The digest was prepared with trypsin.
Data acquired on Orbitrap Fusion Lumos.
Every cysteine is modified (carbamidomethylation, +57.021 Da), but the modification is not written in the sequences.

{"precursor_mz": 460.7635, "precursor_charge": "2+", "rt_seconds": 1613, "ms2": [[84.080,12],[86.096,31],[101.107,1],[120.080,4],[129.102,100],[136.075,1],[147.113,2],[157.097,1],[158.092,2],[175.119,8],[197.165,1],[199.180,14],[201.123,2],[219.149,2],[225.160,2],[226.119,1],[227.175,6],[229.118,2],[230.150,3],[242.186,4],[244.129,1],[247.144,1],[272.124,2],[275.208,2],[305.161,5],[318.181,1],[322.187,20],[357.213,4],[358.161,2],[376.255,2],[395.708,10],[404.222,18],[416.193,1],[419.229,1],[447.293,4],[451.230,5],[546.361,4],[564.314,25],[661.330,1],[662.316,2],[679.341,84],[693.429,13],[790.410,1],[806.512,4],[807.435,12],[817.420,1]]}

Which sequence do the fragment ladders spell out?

Precursor neutral mass is 919.512 Da (m/z 460.7635, charge state 2+).

y-ion series, C-terminus onward, starting at 19.018 (water plus a proton):
y1 175.119: +156.101 = R
y2 322.187: +147.068 = F
y3 451.230: +129.043 = E
y4 564.314: +113.084 = L/I
y5 679.341: +115.027 = D
y6 807.435: +128.094 = K
Interval from the last y ion to the full peptide (MH+): 113.08 = L/I

b series | from N-terminus | start H+ (1.007):
b2 242.186: +241.179 = perhaps K + L/I (order unknown)
b3 357.213: +115.027 = D

The peptide comes out as LKDLEFR, calculated mass 919.513 Da. The mass differences alone cannot distinguish L from I.

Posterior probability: 99%
Annotation:
84.080  imm(K-17)
86.096  imm(L/I)
101.107  imm(K)
120.080  imm(F)
158.092  y_1-17
175.119  y_1
201.123  int. DL-28
225.160  b_2-17
229.118  int. DL
242.186  b_2
244.129  int. KD
305.161  y_2-17
322.187  y_2
357.213  b_3
358.161  int. DLE
395.708  y_6-17^2
404.222  y_6^2
451.230  y_3
564.314  y_4
661.330  y_5-18
662.316  y_5-17
679.341  y_5
790.410  y_6-17
807.435  y_6
Probably mixed in: ILFVATKK/2 at m/z 460.30, with y_1 147.113, b_2 227.175, y_2 275.208, y_3 376.255, y_4 447.293, y_5 546.361, y_6 693.429, y_7 806.512